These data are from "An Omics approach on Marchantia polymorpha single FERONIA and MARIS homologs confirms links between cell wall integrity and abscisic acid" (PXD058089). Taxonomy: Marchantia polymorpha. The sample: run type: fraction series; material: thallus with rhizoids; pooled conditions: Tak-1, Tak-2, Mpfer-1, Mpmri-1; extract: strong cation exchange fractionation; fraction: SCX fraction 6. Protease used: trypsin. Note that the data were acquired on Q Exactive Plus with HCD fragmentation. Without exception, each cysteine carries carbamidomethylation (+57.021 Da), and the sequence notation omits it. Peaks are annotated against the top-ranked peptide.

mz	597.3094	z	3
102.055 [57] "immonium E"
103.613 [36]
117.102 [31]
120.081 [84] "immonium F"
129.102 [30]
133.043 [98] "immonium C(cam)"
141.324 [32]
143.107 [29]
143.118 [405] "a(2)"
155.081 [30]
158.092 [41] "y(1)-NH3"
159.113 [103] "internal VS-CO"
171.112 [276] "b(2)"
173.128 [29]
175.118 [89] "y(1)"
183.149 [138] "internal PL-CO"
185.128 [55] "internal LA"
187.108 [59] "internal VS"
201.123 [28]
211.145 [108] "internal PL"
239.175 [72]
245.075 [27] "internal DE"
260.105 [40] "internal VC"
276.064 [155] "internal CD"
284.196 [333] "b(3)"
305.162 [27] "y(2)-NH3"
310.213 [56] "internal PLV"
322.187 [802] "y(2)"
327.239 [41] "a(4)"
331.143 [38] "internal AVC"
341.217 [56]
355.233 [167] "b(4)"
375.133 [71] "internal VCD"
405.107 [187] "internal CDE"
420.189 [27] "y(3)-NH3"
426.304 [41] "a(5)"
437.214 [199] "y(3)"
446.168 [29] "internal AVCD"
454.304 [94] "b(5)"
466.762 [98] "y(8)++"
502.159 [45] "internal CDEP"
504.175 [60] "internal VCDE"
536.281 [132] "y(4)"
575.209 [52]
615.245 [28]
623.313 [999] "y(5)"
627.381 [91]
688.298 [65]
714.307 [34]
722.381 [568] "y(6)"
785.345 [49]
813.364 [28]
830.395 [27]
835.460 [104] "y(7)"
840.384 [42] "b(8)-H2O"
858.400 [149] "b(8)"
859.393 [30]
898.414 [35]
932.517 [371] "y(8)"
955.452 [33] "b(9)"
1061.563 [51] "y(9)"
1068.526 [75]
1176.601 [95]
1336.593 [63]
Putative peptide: GILAVCDEPLVSVDFR (secure)
Mods: only the fixed ones; Calculated monoisotopic mass: 1788.9080 Da; Error: -0.9 ppm; Explained intensity: 86%; Protein match: Glyceraldehyde-3-phosphate dehydrogenase (AXG93_4577s1050, A0A176W4W7); Taxon: Marchantia polymorpha; Observed mass: 1788.906 Da; Stretches of unproven order: G1-I2, C6-D7